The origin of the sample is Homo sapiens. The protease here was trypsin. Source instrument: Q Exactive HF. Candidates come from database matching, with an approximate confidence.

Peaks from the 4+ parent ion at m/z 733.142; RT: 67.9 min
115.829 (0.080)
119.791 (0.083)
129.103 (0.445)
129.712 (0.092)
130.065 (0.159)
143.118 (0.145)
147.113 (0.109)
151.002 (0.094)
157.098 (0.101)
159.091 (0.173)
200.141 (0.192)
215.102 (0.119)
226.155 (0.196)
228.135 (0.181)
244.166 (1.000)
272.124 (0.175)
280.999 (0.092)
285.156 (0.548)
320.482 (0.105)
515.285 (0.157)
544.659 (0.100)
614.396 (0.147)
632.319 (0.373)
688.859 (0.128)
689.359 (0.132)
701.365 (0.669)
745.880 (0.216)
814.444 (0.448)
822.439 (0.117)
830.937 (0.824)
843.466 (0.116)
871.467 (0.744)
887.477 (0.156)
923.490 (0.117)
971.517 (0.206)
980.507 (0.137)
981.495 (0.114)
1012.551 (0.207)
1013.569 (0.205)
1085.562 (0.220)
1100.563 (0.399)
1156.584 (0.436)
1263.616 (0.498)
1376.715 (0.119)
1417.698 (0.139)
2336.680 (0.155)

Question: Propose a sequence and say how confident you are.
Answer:
1. KGSELWLGVDALGLNIYEQNDRLTPK	firm

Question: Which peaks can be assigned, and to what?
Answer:
- y1, 147.113
- y2, 244.166
- y5, 614.396
- y7, 843.466
- y8, 971.517
- y9, 1100.563
- y10, 1263.616
- y10++, 632.319
- y11, 1376.715
- y11++, 688.859
- y12++, 745.880
- y14++, 830.937
- y15++, 887.477
- y17++, 980.507
- b5, 515.285
- b6, 701.365
- b7, 814.444
- b8, 871.467
- b10, 1085.562
- b11, 1156.584
- y1-H2O, 129.103
- y2-H2O, 226.155
- GV internal, 157.098
- LN-CO internal, 200.141
- VD internal, 215.102
- LN internal, 228.135
- GVD internal, 272.124
- GLN internal, 285.156
- imm(W), 159.091
- y11++ isotope, 689.359

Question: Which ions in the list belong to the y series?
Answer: y1, y2, y5, y7, y8, y9, y10, y11, y12, y14, y15 and y17.

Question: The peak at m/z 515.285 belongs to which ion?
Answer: It is b5 at m/z 515.285: the first 5 residues (KGSEL), charge 1+.

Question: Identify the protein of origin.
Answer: Moesin (MSN, P26038), residues 212 to 237.